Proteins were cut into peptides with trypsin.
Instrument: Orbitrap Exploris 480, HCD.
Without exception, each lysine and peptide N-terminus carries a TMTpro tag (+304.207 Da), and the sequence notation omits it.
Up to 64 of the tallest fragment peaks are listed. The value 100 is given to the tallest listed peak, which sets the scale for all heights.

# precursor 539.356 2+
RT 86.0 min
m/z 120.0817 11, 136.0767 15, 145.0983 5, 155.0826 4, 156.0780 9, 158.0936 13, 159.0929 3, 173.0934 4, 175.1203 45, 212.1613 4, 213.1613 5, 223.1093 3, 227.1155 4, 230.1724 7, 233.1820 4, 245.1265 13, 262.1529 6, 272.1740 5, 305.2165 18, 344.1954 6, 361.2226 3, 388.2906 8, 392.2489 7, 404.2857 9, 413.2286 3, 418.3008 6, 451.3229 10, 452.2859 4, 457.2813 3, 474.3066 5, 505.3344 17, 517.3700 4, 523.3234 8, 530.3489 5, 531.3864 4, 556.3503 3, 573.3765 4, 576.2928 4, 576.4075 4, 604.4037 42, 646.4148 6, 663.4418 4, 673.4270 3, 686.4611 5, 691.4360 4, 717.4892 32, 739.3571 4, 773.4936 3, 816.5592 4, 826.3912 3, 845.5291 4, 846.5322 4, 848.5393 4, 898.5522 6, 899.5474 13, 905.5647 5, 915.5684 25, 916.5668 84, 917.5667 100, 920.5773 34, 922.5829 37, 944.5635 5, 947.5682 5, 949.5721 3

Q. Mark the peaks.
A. 175.1203 = y1 | 604.4037 = b3 | 717.4892 = b4 | 305.2165 = tag ion | 505.3344 = b2 | 245.1265 = y2-NH3 | 158.0936 = y1-NH3 | 392.2489 = b1 | 344.1954 = y3-NH3 | 262.1529 = y2 | 530.3489 = precursor-H2O++ | 686.4611 = y6 | 474.3066 = y4 | 576.4075 = a3 | 816.5592 = b5 | 573.3765 = y5 | 457.2813 = y4-NH3 | 361.2226 = y3 | 556.3503 = y5-NH3

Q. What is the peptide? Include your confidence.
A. SLVLVSR [0.99]

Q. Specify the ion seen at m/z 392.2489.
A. m/z 392.2489 is identified as b1, representing the first residue (S), charge 1+.

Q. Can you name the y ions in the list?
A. y1, y2, y3, y4, y5 and y6.